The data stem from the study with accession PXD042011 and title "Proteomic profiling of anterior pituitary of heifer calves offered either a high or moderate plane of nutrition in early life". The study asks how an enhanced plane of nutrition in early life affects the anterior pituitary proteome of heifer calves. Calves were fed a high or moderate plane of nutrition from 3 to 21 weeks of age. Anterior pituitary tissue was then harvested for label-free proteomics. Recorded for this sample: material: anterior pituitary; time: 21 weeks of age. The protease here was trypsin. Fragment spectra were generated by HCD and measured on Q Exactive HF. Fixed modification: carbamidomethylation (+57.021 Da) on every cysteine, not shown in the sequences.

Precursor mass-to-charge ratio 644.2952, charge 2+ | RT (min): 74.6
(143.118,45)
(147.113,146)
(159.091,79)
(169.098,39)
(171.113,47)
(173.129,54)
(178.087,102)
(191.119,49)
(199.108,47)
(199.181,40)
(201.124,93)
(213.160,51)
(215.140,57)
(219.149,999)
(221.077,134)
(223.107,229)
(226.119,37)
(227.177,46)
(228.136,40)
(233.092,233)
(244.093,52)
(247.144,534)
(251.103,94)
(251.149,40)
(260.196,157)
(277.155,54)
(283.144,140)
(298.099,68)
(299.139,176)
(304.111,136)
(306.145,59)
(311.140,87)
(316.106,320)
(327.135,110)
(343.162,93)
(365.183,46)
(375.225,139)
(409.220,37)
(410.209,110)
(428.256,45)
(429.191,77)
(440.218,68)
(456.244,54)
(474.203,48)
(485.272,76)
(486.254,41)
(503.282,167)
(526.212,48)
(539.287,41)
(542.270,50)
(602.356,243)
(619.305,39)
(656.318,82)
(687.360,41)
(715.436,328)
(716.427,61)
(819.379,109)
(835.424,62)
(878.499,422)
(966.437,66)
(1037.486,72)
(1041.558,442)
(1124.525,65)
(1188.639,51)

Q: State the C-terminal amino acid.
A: Cysteine (C).

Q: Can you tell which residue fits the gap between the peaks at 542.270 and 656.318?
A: Measured gap 114.048 versus residue mass 114.043: a match to asparagine (N).

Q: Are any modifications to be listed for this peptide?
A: No modifications to list.

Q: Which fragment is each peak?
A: a_2 223.107; b_2-H2O 233.092; b_2 251.103; y_2 316.106; y_3 429.191; y_4 542.270; y_5 656.318; y_6 819.379; y_8 1037.486; y_9 1124.525

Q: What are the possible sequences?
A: YSAFYNLLHC
Match confidence: confident, 99%

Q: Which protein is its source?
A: Prolactin (PRL, P01239), residues 195 to 204; the same sequence is also encoded elsewhere (other genes: 4).